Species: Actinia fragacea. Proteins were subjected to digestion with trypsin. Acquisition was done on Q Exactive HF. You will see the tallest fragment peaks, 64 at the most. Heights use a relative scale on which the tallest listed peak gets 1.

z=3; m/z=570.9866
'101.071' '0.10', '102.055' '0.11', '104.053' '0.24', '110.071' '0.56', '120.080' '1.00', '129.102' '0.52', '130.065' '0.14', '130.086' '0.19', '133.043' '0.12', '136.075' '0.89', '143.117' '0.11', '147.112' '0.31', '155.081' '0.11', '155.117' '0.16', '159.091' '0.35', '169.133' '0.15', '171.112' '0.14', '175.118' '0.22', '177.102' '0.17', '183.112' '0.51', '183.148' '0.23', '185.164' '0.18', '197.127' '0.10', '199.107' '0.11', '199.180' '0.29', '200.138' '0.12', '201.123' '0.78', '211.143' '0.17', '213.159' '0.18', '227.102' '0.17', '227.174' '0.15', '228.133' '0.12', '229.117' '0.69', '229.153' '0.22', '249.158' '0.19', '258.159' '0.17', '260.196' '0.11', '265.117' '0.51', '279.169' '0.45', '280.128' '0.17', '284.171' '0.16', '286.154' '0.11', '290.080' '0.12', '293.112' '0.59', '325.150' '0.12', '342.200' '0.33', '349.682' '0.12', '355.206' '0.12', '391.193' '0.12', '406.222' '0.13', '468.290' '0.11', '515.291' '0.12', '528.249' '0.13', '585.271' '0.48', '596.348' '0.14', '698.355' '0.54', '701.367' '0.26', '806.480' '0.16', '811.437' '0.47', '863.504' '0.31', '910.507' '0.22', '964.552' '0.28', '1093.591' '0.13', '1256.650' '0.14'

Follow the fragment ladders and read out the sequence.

At charge 3+, a precursor m/z of 570.9866 gives a neutral mass of 1709.938 Da.

y ions, from the C-terminus, starting at water plus a proton (19.018):
y1 147.112: +128.094 = K
y2 284.171: +137.059 = H
y3 355.206: +71.035 = A
y4 468.290: +113.084 = L/I
y5 596.348: +128.058 = Q
y7 806.480: +210.132 = a gap that could be L/I + P
y8 863.504: +57.024 = G
y9 964.552: +101.048 = T
y10 1093.591: +129.039 = E
y11 1256.650: +163.059 = Y
Between the last y ion and the whole peptide (MH+): 454.30 = a stretch that the mass alone does not identify

Reading from the N-terminal end, the b series starts at a proton (1.007):
b2 229.117: +228.110 = a gap that could be D + L/I, or E + V, or M + P
b3 342.200: +113.083 = L/I

From b 342.200, y 1256.650 and the neutral mass: 113.10 = L/I

That gives [228.110 Da]LLYETG[210.132 Da]QLAHK; these steps do not settle the rest. Each L may be isoleucine.

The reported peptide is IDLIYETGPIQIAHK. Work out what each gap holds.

The gap of 228.110 is ID, calculated 228.111.
The gap of 210.132 is PI, calculated 210.137.
The whole peptide comes to 1709.935 Da, against 1709.938 measured.

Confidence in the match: confident, 99%
Ion assignments: 101.071: imm Q | 102.055: imm E | 110.071: imm H | 129.102: y1-H2O+ | 130.086: y1-NH3+ | 136.075: imm Y | 147.112: y1+ | 201.123: a2+ | 229.117: b2+ | 284.171: y2+ | 342.200: b3+ | 355.206: y3+ | 468.290: y4+ | 596.348: y5+ | 806.480: y7+ | 863.504: y8+ | 964.552: y9+ | 1093.591: y10+ | 1256.650: y11+